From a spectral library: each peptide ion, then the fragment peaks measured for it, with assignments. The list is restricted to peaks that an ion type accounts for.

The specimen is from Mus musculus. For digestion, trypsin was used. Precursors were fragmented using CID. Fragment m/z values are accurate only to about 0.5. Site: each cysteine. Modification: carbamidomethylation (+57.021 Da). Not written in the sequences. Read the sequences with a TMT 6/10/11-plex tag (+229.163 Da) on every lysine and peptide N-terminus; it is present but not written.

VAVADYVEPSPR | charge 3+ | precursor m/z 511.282
m/z 474.24; rel 100; label b7++ | m/z 538.79; rel 72; label b8++ | m/z 456.12; rel 61; label y4
m/z 585.11; rel 36; label y5 | m/z 424.65; rel 23; label b6++ or y7++ | m/z 848.16; rel 16; label b6
m/z 228.86; rel 12; label y4++ | m/z 685.16; rel 10; label b5 | m/z 684.14; rel 8; label y6
m/z 457.14; rel 8; label y4 13C | m/z 947.61; rel 7; label b7 | m/z 293.25; rel 6; label y5++
m/z 586.18; rel 6; label y5 13C | m/z 465.24; rel 6; label b7-H2O++ | m/z 342.77; rel 6; label y6++
m/z 499.16; rel 5; label b3 | m/z 849.28; rel 4; label b6 13C | m/z 529.79; rel 4; label b8-H2O++
m/z 1076.32; rel 4; label b8 | m/z 272.11; rel 3; label y2 | m/z 359.07; rel 3; label y3
m/z 570.08; rel 2; label b4 | m/z 686.29; rel 2; label b5 13C
Chance of being right: 99%